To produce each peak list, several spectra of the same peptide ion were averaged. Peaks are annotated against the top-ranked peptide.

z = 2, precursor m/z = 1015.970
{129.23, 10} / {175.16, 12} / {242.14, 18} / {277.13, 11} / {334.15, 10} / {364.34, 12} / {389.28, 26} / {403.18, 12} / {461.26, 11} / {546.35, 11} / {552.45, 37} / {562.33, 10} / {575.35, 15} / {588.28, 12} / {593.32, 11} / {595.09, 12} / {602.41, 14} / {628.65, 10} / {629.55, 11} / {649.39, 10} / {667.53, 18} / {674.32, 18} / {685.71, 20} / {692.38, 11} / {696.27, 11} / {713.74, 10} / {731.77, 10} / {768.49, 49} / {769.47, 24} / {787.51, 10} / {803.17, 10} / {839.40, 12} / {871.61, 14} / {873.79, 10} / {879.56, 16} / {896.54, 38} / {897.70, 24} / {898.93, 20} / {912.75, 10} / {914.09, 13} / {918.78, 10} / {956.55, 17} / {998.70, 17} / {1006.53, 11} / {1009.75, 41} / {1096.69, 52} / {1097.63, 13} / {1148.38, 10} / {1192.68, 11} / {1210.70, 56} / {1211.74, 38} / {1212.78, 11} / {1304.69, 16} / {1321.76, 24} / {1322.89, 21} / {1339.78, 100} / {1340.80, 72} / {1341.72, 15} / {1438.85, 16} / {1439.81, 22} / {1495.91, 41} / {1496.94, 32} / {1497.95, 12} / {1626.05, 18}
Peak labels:
y(1) 175.16
y(4) 552.45
y(5) 667.53
y(6) 768.49
y(7) 896.54
y(8) 1009.75
y(9) 1096.69
y(10) 1210.70
y(11) 1339.78
y(12) 1438.85
y(13) 1495.91
b(6) 593.32
b(7) 692.38
y(5)-H2O 649.39
y(7)-NH3 879.56
y(10)-H2O 1192.68
y(11)-H2O 1321.76
b(3)-H2O 242.14
b(6)-H2O 575.35
b(7)-H2O 674.32
b(4)-H2O or y(3) 389.28
y(6) 13C 769.47
y(7) 13C 897.70
y(9) 13C 1097.63
y(10) 13C 1211.74
y(11)-H2O 13C 1322.89
y(11) 13C 1340.80
y(13) 13C 1496.94
ID: ATSM[Oxidation]EGVENSLQTDYTLR
How sure: secure, 99%
Modifications: oxidation on M4 | Theoretical neutral mass: 2029.9262 Da | Matched intensity: 65% | Bonds covered: 11 of 17 | Order not fixed by the main ion series: A1-E5, Y15-L17

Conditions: The specimen is from Zea mays. Tandem mass spectra were obtained by HCD. Expect fragment mass errors of up to 0.5 m/z.